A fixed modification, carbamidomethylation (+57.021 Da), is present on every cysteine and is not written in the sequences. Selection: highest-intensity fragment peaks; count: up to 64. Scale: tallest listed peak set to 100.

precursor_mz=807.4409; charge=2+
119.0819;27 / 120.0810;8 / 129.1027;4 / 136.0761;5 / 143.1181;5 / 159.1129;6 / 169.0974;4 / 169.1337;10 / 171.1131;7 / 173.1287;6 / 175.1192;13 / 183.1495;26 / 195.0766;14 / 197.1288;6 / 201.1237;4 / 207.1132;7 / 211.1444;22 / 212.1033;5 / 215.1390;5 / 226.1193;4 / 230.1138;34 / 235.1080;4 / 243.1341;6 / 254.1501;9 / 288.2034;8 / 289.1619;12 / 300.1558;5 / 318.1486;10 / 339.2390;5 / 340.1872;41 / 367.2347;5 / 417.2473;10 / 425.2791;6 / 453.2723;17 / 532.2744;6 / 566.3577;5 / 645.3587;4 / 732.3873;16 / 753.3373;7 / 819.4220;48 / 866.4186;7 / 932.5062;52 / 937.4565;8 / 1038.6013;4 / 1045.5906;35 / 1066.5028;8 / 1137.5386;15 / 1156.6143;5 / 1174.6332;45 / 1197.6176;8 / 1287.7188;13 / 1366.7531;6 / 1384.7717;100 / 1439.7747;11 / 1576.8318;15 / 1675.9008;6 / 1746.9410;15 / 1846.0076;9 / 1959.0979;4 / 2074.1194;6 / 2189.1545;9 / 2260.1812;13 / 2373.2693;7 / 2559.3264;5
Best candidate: TQPLEILSSLDELR
Certainty: almost certain, 99%
Calculated monoisotopic mass: 1612.8672 Da
Cleavages seen: 12 of 13
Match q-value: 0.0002
From protein: histidine kinase (barA1, A0ABY3YRU7)
Protein positions: 1260-1273
Species: Streptomyces rimosus
Order taken from the database: T1-Q2
What each peak is: 173.13 -> int. LS-CO | 175.12 -> y1 | 183.15 -> int. PL-CO | 201.12 -> int. LS | 211.14 -> int. PL | 212.10 -> b2-H2O | 215.14 -> int. LE-CO | 226.12 -> int. QP | 230.11 -> b2 | 243.13 -> int. LE | 288.20 -> y2 | 340.19 -> int. PLE | 417.25 -> y3 | 453.27 -> int. PLEI | 532.27 -> y4 | 566.36 -> int. PLEIL | 645.36 -> y5 | 732.39 -> y6 | 819.42 -> y7 | 932.51 -> y8 | 1045.59 -> y9 | 1156.61 -> y10-H2O | 1174.63 -> y10 | 1287.72 -> y11 | 1366.75 -> y12-H2O | 1384.77 -> y12 | 1439.77 -> b13

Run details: The material is from Streptomyces rimosus subsp. rimosus. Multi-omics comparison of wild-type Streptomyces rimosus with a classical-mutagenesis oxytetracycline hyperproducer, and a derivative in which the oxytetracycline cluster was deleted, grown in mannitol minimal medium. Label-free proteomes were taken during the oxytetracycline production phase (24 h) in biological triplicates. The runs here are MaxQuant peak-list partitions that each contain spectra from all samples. Sample conditions: material: cells. Proteins were proteolysed with trypsin. The instrument in this experiment was Q Exactive HF. These are deconvoluted peaks, so an ion of higher charge, the precursor included, can appear at its 1+ m/z.